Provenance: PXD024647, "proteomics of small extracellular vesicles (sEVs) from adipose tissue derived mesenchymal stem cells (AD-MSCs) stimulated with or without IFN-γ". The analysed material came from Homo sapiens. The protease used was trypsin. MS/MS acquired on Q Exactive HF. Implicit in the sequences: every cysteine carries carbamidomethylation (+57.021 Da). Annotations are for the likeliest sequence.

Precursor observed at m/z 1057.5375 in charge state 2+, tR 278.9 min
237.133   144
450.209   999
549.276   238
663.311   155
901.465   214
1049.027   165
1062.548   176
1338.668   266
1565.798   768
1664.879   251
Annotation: 1062.548 -> y9; 1338.668 -> y11; 1565.798 -> y13; 1664.879 -> y14; 901.465 -> y15++; 450.209 -> b4; 549.276 -> b5; 663.311 -> b6; 1049.027 -> p-NH3++; 237.133 -> internal VH
Putative peptide: (fo)-NAVHVNLFETPVEAQYVR
Assignment confidence: 0.35